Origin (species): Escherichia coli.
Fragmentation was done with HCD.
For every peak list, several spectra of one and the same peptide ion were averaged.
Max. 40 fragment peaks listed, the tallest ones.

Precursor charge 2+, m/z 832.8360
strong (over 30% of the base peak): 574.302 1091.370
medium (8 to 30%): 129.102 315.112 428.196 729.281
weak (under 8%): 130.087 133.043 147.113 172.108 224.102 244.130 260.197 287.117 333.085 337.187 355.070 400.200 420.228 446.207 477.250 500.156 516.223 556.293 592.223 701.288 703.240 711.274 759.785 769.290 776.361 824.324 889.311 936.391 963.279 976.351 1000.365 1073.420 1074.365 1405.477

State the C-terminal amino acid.
K, that is, lysine.

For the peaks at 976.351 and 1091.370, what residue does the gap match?
Observed difference: 115.019. Matching residue: aspartate (D). Residue mass: 115.027.

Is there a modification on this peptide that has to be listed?
Yes. Modification entry: carbamidomethylation on C4, carbamidomethylation on C7 and carbamidomethylation on C12.

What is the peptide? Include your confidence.
KDGC(+57.02)MHC(+57.02)SDPGC(+57.02)LK
Match confidence: 0.99

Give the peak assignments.
574.30 y5; 1091.37 b9; 315.11 int(PGC(+57.02)); 729.28 b6; 129.10 y1-H2O; 428.20 int(PGC(+57.02)L); 260.20 y2; 147.11 y1; 703.24 b12++; 936.39 y8; 711.27 y12++; 420.23 y3; 889.31 b7; 500.16 int(HC(+57.02)SD); 130.09 y1-NH3; 477.25 y4; 592.22 b5; 759.79 b13++; 133.04 imm C(cam); 701.29 a6; 824.32 parent-NH3++; 776.36 y7; 244.13 b2; 976.35 b8; 1405.48 b12; 333.09 int(DGC(+57.02))